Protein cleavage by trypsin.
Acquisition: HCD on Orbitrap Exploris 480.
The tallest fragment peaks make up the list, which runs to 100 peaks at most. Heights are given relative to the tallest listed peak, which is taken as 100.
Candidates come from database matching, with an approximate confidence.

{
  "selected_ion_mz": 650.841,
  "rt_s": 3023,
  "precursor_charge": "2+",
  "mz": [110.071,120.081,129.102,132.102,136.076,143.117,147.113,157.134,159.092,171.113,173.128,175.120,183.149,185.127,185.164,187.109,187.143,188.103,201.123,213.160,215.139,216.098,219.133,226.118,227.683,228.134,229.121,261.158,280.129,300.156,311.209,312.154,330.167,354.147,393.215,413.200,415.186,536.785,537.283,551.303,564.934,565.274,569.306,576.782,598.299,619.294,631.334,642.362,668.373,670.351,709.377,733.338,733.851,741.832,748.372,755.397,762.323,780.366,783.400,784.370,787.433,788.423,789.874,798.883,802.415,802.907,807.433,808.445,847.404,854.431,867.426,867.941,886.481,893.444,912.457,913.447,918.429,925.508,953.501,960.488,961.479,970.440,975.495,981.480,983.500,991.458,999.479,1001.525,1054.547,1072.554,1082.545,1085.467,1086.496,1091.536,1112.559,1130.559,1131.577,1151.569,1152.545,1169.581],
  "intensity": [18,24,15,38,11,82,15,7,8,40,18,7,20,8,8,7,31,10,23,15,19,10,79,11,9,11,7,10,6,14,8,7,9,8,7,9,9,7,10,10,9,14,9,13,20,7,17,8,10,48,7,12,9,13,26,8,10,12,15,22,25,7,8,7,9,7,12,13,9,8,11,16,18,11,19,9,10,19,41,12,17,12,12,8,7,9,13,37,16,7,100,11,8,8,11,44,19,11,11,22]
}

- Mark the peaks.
  y1 (132.102) | y2 (219.133) | y6 (631.334) | y7 (787.433) | y9 (1001.525) | y10 (1130.559) | b2 (171.113) | b3 (300.156) | b4 (415.186) | b6 (670.351) | b8 (854.431) | b9 (953.501) | b10 (1082.545) | b11 (1169.581) | y2-H2O (201.123) | y3-H2O (330.167) | y9-H2O (983.500) | y10-H2O (1112.559) | b11-H2O (1151.569) | b11-NH3 (1152.545) | b11-NH3++ (576.782) | a2 (143.117) | a9 (925.508) | a10 (1054.547) | internal-SV (187.109) | internal-PSVE (413.200)

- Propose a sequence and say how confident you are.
  GLEDVRPSVESL - 0.99